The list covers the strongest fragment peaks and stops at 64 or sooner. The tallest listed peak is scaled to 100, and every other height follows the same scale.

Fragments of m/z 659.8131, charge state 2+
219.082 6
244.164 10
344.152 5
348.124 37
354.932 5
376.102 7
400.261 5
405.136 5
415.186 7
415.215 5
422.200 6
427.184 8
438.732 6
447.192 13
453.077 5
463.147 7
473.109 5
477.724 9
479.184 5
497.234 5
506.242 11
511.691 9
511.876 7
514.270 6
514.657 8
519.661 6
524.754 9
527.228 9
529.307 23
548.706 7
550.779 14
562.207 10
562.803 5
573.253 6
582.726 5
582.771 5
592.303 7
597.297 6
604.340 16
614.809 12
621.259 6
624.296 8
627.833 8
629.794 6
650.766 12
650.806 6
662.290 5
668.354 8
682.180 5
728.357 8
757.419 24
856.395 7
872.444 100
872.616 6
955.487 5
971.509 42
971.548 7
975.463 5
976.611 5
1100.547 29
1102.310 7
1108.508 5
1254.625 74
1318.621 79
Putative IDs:
1) AM(+15.99)EVDVEERPK - secure
Modifications: oxidation on M2 | Chemical formula: C54H91N15O21S | Monoisotopic mass: 1317.6235 Da | Matched intensity: 51% | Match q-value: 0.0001 | Source protein: Nucleolar protein 16 (NOP16, Q5E996) | Precursor neutral mass: 1317.612 Da
Identified fragments:
219.082 6 b2
244.164 10 y2
344.152 5 unassigned
348.124 37 b3
354.932 5 unassigned
376.102 7 unassigned
400.261 5 y3
405.136 5 unassigned
415.186 7 unassigned
415.215 5 unassigned
422.200 6 unassigned
427.184 8 unassigned
438.732 6 unassigned
447.192 13 b4
453.077 5 unassigned
463.147 7 unassigned
473.109 5 unassigned
477.724 9 unassigned
479.184 5 unassigned
497.234 5 unassigned
506.242 11 unassigned
511.691 9 unassigned
511.876 7 unassigned
514.270 6 unassigned
514.657 8 unassigned
519.661 6 unassigned
524.754 9 unassigned
527.228 9 unassigned
529.307 23 y4
548.706 7 unassigned
550.779 14 y9++
562.207 10 b5
562.803 5 unassigned
573.253 6 unassigned
582.726 5 unassigned
582.771 5 unassigned
592.303 7 unassigned
597.297 6 unassigned
604.340 16 unassigned
614.809 12 unassigned
621.259 6 unassigned
624.296 8 y10++
627.833 8 unassigned
629.794 6 unassigned
650.766 12 unassigned
650.806 6 p-H2O++
662.290 5 unassigned
668.354 8 unassigned
682.180 5 unassigned
728.357 8 unassigned
757.419 24 y6
856.395 7 unassigned
872.444 100 y7
872.616 6 unassigned
955.487 5 unassigned
971.509 42 y8
971.548 7 unassigned
975.463 5 unassigned
976.611 5 unassigned
1100.547 29 y9
1102.310 7 unassigned
1108.508 5 unassigned
1254.625 74 unassigned
1318.621 79 p

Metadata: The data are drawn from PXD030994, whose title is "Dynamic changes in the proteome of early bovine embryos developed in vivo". The sample analysed here came from Bos taurus. Digest: trypsin. Measurements were performed with timsTOF Pro as the instrument.